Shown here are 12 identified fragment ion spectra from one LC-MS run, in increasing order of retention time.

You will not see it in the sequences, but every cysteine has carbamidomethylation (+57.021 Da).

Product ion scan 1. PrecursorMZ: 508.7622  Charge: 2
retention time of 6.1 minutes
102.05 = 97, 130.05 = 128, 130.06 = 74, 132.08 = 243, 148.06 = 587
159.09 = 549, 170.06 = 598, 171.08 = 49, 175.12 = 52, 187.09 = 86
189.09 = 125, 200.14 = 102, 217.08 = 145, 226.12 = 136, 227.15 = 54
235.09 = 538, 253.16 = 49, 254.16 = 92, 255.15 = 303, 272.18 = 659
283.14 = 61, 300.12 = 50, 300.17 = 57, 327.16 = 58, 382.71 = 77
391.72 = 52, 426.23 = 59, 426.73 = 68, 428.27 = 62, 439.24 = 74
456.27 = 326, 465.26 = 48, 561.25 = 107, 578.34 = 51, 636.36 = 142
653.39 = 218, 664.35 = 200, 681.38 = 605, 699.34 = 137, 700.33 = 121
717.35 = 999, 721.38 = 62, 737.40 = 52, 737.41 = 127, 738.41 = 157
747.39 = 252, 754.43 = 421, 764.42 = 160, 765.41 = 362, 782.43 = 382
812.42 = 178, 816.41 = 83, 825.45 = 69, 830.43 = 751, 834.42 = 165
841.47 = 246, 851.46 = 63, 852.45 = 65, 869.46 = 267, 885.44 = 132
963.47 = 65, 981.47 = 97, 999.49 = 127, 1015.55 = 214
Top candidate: WIRPQTSE
Probability correct: 99%
Competing matches: none found
Ions assigned: 102.05 -> Imm-E | 130.05 -> y1-H2O | 148.06 -> y1 | 159.09 -> Imm-W | 171.08 -> internal-TS-H2O | 189.09 -> internal-TS | 217.08 -> y2-H2O | 226.12 -> internal-PQ | 235.09 -> y2 | 254.16 -> internal-RP | 272.18 -> a2 | 300.17 -> b2 | 382.71 -> b6-H2O^2 | 391.72 -> b6^2 | 426.23 -> b7-H2O^2 | 428.27 -> a3 | 439.24 -> b3-NH3 | 456.27 -> b3 | 561.25 -> y5 | 653.39 -> a5 | 664.35 -> b5-NH3 | 681.38 -> b5 | 699.34 -> y6-H2O | 717.35 -> y6 | 754.43 -> a6 | 764.42 -> b6-H2O | 765.41 -> b6-NH3 | 782.43 -> b6 | 812.42 -> y7-H2O | 830.43 -> y7 | 841.47 -> a7 | 851.46 -> b7-H2O | 869.46 -> b7

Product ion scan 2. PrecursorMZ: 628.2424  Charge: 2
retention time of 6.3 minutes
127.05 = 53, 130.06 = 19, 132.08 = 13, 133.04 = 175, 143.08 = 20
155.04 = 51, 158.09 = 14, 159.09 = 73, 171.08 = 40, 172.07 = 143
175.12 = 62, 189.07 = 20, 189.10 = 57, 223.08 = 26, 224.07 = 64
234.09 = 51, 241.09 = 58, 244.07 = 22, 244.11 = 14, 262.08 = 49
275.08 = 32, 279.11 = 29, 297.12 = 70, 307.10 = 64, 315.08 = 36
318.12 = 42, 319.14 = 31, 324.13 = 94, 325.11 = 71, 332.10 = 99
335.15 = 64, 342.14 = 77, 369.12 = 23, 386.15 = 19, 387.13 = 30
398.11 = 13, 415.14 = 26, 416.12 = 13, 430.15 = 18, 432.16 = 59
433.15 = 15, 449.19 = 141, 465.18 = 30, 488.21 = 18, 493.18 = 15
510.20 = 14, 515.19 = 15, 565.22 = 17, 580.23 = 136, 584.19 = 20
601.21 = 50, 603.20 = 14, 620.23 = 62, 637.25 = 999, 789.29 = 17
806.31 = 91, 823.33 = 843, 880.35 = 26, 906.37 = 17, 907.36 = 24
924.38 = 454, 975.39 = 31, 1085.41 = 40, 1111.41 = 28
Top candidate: GNCTWGMNCR
Probability correct: 99%
Competing matches: none found
Ions assigned: 133.04 -> Imm-C(cam) | 155.04 -> b2-NH3 | 158.09 -> y1-NH3 | 159.09 -> Imm-W | 172.07 -> b2 | 175.12 -> y1 | 189.07 -> internal-GM | 234.09 -> internal-CT-CO | 244.07 -> internal-CT-H2O | 244.11 -> internal-WG | 262.08 -> internal-CT | 275.08 -> internal-NC | 315.08 -> b3-NH3 | 318.12 -> y2-NH3 | 332.10 -> b3 | 335.15 -> y2 | 415.14 -> b4-H2O | 416.12 -> b4-NH3 | 432.16 -> y3-NH3 | 433.15 -> b4 | 449.19 -> y3 | 580.23 -> y4 | 601.21 -> b5-H2O | 620.23 -> y5-NH3 | 637.25 -> y5 | 789.29 -> b7-H2O | 806.31 -> y6-NH3 | 823.33 -> y6 | 906.37 -> y7-H2O | 907.36 -> y7-NH3 | 924.38 -> y7

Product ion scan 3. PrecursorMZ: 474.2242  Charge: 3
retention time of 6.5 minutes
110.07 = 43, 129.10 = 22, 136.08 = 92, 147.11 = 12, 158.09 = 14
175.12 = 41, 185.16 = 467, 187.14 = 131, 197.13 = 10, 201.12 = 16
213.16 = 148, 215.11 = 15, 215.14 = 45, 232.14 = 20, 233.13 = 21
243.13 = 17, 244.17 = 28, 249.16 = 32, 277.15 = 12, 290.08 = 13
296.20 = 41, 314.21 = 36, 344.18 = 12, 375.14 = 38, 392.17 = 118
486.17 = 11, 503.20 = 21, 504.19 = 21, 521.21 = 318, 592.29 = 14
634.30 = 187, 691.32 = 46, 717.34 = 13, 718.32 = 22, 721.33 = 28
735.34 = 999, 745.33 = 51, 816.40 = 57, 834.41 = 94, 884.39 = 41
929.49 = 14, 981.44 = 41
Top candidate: YLYPYECEKR
Probability correct: 90%
Competing matches: none found
Ions assigned: 136.08 -> Imm-Y | 158.09 -> y1-NH3 | 175.12 -> y1 | 249.16 -> a2 | 277.15 -> b2 | 592.29 -> y4 | 721.33 -> y5 | 884.39 -> y6 | 981.44 -> y7

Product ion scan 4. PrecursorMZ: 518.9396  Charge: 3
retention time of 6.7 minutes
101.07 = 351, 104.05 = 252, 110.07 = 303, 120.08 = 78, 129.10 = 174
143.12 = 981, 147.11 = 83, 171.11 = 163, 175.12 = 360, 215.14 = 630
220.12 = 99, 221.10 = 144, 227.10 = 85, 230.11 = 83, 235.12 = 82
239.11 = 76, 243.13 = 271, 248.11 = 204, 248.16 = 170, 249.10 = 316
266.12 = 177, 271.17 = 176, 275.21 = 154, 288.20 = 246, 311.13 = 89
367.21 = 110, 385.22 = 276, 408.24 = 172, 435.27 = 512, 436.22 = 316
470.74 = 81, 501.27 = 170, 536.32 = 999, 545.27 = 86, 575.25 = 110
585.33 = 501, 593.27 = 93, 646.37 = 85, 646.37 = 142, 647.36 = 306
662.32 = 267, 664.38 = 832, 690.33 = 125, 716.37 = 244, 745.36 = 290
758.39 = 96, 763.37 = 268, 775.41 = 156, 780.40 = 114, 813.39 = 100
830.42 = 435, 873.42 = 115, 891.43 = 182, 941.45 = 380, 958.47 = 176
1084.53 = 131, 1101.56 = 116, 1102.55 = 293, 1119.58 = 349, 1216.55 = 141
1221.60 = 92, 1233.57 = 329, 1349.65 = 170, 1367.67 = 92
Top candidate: GLQHPETQQTFIR
Probability correct: 99%
Competing matches: none found
Ions assigned: 101.07 -> Imm-Q | 110.07 -> Imm-H | 120.08 -> Imm-F | 143.12 -> a2 | 171.11 -> b2 | 175.12 -> y1 | 227.10 -> internal-PE | 230.11 -> internal-TQ | 235.12 -> internal-HP | 266.12 -> internal-QH | 271.17 -> a3 | 288.20 -> y2 | 435.27 -> y3 | 536.32 -> y4 | 646.37 -> y5-H2O | 647.36 -> y5-NH3 | 662.32 -> b6 | 664.38 -> y5 | 745.36 -> b7-H2O | 763.37 -> b7 | 775.41 -> y6-NH3 | 873.42 -> b8-H2O | 891.43 -> b8 | 1101.56 -> y9-H2O | 1102.55 -> y9-NH3 | 1119.58 -> y9 | 1367.67 -> y11-NH3

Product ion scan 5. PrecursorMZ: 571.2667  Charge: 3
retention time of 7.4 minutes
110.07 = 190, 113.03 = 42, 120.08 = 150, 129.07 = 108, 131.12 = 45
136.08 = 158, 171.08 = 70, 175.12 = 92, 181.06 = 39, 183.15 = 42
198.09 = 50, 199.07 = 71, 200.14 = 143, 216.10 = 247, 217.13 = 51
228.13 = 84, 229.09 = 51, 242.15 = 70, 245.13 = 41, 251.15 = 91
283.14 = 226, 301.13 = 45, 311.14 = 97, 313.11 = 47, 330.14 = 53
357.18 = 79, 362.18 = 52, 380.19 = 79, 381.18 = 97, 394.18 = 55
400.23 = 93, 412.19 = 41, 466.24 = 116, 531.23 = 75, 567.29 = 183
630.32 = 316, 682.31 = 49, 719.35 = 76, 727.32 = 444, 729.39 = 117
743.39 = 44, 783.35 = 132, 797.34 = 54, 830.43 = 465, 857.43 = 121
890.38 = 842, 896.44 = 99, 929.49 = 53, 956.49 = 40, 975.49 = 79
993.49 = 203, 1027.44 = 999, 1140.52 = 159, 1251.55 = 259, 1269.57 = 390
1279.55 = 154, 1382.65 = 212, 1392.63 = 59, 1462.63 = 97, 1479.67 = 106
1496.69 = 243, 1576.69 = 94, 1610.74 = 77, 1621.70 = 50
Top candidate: TNNIELHYCTGAYR
Probability correct: 99%
Competing matches: none found
Ions assigned: 110.07 -> Imm-H | 129.07 -> internal-GA | 136.08 -> Imm-Y | 175.12 -> y1 | 198.09 -> b2-H2O | 199.07 -> b2-NH3 | 200.14 -> internal-NI-CO | 216.10 -> b2 | 228.13 -> internal-NI | 229.09 -> internal-NN | 251.15 -> internal-LH | 301.13 -> internal-HY | 313.11 -> b3-NH3 | 330.14 -> b3 | 357.18 -> internal-NIE | 362.18 -> internal-ELH-H2O | 380.19 -> internal-ELH | 466.24 -> y4 | 567.29 -> y5 | 727.32 -> y6 | 890.38 -> y7 | 1027.44 -> y8 | 1140.52 -> y9 | 1251.55 -> y10-H2O | 1269.57 -> y10 | 1382.65 -> y11 | 1479.67 -> y12-NH3 | 1496.69 -> y12 | 1610.74 -> y13

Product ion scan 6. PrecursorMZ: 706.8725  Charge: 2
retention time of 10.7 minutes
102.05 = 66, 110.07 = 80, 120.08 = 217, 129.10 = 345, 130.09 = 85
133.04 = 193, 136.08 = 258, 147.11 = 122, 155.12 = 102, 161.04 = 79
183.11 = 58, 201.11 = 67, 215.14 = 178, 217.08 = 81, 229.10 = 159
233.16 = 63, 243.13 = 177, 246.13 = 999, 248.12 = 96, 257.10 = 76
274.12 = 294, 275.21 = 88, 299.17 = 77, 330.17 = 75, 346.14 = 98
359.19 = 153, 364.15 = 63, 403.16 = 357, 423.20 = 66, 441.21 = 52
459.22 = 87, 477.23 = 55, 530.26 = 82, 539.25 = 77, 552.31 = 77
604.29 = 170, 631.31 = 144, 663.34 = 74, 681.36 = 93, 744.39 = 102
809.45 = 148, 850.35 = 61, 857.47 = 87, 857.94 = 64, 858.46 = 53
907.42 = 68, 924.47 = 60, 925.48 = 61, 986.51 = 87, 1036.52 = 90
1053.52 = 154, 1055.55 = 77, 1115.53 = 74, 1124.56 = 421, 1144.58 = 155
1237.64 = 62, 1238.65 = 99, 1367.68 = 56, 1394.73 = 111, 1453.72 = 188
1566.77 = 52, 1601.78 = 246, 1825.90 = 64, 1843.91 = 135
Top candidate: QGLQELITGNPDK
Probability correct: 90%
Competing matches: none found
Ions assigned: 102.05 -> Imm-E | 129.10 -> y1-H2O | 130.09 -> y1-NH3 | 147.11 -> y1 | 299.17 -> b3 | 359.19 -> y3 | 530.26 -> y5 | 539.25 -> b5-NH3 | 631.31 -> y6 | 744.39 -> y7 | 857.47 -> y8 | 986.51 -> y9

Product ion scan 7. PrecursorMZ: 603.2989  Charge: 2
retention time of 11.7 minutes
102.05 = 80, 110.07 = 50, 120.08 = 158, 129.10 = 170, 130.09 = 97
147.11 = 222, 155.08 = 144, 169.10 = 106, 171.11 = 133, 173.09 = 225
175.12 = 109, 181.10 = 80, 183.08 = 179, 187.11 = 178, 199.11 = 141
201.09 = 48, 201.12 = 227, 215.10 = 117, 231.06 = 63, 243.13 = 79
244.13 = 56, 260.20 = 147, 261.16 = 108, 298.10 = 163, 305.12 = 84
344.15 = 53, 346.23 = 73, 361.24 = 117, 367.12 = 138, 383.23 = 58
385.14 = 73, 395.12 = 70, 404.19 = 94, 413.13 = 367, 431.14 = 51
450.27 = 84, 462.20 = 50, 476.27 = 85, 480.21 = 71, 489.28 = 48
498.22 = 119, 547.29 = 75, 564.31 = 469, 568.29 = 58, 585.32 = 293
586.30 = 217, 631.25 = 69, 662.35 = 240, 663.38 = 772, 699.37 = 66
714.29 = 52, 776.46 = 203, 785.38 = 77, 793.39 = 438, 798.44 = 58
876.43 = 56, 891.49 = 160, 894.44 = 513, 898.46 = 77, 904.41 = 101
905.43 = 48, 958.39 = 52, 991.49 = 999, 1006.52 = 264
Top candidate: VDPTMWDTIK
Probability correct: 99%
Competing matches: none found
Ions assigned: 129.10 -> y1-H2O | 130.09 -> y1-NH3 | 147.11 -> y1 | 187.11 -> a2 | 215.10 -> b2 | 260.20 -> y2 | 361.24 -> y3 | 476.27 -> y4 | 631.25 -> internal-PTMWD | 662.35 -> y5 | 793.39 -> y6 | 876.43 -> y7-H2O | 894.44 -> y7 | 991.49 -> y8

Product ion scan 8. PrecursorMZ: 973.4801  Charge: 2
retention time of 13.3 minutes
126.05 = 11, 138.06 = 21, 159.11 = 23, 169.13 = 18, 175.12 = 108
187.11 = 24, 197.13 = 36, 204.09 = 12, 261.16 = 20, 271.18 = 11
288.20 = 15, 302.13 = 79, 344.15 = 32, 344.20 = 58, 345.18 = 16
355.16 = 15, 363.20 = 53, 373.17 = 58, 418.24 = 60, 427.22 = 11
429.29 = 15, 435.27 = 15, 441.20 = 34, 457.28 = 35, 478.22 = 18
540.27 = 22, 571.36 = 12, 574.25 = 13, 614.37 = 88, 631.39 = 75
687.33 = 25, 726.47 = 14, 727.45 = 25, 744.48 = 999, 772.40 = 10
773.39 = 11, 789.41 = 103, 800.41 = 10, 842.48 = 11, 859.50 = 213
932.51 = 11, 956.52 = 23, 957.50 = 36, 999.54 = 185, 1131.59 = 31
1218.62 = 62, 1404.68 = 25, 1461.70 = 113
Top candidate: SVDAIGGESMPIPTIDTSR
Probability correct: 90%
Competing matches: none found
Ions assigned: 159.11 -> a2 | 175.12 -> y1 | 187.11 -> b2 | 302.13 -> b3 | 345.18 -> a4 | 355.16 -> b4-H2O | 363.20 -> y3 | 373.17 -> b4 | 427.22 -> internal-PTID | 478.22 -> y4 | 789.41 -> y7 | 999.54 -> y9

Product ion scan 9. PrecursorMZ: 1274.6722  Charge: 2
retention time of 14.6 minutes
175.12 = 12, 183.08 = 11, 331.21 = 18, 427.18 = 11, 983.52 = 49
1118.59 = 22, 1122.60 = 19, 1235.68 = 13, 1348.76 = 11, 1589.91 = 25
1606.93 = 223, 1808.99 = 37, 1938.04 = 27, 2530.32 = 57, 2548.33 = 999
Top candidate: [Acetyl]-SAIPAEESDQLLIRPLGAGQEVGR
Probability correct: 90%
Competing matches: none found
Ions assigned: 175.12 -> y1 | 183.08 -> b2-H2O | 331.21 -> y3 | 427.18 -> internal-PAEE | 983.52 -> y10 | 1122.60 -> y11-NH3 | 1235.68 -> y12-NH3 | 1348.76 -> y13-NH3 | 1589.91 -> y15-NH3 | 1606.93 -> y15 | 1808.99 -> y17 | 1938.04 -> y18 | 2548.33 -> precursor

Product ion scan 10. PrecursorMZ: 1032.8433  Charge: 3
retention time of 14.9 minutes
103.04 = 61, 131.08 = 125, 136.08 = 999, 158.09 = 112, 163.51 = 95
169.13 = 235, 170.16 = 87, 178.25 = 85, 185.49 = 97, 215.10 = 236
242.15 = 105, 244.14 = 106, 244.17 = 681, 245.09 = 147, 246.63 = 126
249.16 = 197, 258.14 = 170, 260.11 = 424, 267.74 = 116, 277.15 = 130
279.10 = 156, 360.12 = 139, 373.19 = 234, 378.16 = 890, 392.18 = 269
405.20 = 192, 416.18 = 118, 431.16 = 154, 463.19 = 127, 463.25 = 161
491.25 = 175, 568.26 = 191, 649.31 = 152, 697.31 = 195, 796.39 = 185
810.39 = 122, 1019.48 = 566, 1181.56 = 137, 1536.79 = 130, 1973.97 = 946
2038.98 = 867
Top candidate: VDYIMQLPVPM[Oxidation]DAALNKEELLEYEEK
Probability correct: 90%
Competing matches: none found
Ions assigned: 136.08 -> Imm-Y | 215.10 -> b2 | 258.14 -> y2-H2O | 360.12 -> internal-PM[Oxidation]D | 373.19 -> internal-IMQ | 378.16 -> b3 | 392.18 -> internal-DYI | 405.20 -> y3 | 431.16 -> internal-PM[Oxidation]DA | 463.25 -> a4 | 491.25 -> b4 | 568.26 -> y4 | 697.31 -> y5 | 810.39 -> y6 | 1019.48 -> y17^2 | 1181.56 -> y9 | 1536.79 -> y12 | 1973.97 -> y17-CH4SO

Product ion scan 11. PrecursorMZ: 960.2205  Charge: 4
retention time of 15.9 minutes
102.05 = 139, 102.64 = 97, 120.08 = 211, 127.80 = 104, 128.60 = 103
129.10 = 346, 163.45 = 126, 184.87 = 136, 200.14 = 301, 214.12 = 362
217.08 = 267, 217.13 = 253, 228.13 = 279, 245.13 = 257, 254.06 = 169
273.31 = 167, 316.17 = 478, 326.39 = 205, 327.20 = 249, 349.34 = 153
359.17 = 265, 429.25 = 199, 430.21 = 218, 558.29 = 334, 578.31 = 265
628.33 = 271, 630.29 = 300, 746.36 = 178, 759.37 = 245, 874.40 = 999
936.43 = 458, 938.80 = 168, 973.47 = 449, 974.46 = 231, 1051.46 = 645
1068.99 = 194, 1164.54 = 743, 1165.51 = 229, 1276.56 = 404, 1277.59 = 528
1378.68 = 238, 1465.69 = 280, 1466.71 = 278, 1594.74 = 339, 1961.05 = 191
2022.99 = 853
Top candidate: KELEQMDVSSEVNIVNPFALESTILDNEDSDTKK
Probability correct: 90%
Competing matches: none found
Ions assigned: 102.05 -> Imm-E | 120.08 -> Imm-F | 129.10 -> y1-H2O | 200.14 -> internal-NI-CO | 214.12 -> internal-VN | 217.08 -> internal-SE | 217.13 -> internal-PF-CO | 228.13 -> internal-NI | 245.13 -> internal-PF | 316.17 -> internal-PFA | 327.20 -> internal-VNI | 429.25 -> internal-PFAL | 430.21 -> internal-NPFA | 558.29 -> internal-PFALE | 578.31 -> y5 | 628.33 -> b5 | 759.37 -> b6 | 874.40 -> b7 | 936.43 -> y8 | 973.47 -> b8 | 1051.46 -> y9 | 1164.54 -> y10 | 1378.68 -> y12 | 1465.69 -> y13 | 1594.74 -> y14 | 2022.99 -> y18

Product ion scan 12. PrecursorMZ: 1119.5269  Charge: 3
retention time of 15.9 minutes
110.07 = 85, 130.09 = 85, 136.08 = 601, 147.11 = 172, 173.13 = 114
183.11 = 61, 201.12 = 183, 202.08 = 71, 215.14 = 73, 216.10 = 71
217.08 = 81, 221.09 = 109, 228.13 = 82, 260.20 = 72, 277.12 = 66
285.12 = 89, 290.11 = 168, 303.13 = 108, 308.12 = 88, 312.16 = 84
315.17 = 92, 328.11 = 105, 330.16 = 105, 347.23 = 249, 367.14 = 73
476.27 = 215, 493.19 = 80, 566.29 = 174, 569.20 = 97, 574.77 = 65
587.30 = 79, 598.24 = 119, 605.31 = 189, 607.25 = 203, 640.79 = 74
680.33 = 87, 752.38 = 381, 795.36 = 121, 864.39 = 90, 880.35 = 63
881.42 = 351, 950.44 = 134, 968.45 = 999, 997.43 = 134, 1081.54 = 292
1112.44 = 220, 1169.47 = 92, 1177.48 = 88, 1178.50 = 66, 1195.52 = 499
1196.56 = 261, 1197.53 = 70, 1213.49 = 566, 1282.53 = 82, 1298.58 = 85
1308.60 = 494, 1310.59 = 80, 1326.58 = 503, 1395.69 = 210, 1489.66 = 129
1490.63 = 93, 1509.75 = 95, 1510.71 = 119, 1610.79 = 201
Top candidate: EVTVHNDSDDTLYGSLTNSLNISEFEESIK
Probability correct: 99%
Competing matches: none found
Ions assigned: 110.07 -> Imm-H | 130.09 -> y1-NH3 | 136.08 -> Imm-Y | 147.11 -> y1 | 201.12 -> a2 | 202.08 -> internal-NS | 215.14 -> internal-TL | 216.10 -> internal-TN | 217.08 -> internal-DT | 221.09 -> internal-YG | 228.13 -> internal-LN | 260.20 -> y2 | 285.12 -> internal-TNS-H2O | 290.11 -> internal-YGS-H2O | 303.13 -> internal-TNS | 308.12 -> internal-YGS | 312.16 -> b3-H2O | 315.17 -> internal-NSL | 330.16 -> b3 | 347.23 -> y3 | 476.27 -> y4 | 493.19 -> internal-SEFE | 566.29 -> b5 | 587.30 -> y5-H2O | 598.24 -> b11-H2O^2 | 605.31 -> y5 | 607.25 -> b11^2 | 680.33 -> b6 | 752.38 -> y6 | 795.36 -> b7 | 864.39 -> b8-H2O | 881.42 -> y7 | 950.44 -> y8-H2O | 968.45 -> y8 | 1081.54 -> y9 | 1112.44 -> b10 | 1213.49 -> b11 | 1298.58 -> a12 | 1326.58 -> b12 | 1395.69 -> y12 | 1509.75 -> y13 | 1610.79 -> y14

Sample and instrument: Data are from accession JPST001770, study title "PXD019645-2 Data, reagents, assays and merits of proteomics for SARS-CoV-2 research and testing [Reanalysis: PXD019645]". The enzyme used for digestion was trypsin. The instrument used was Orbitrap Fusion Lumos.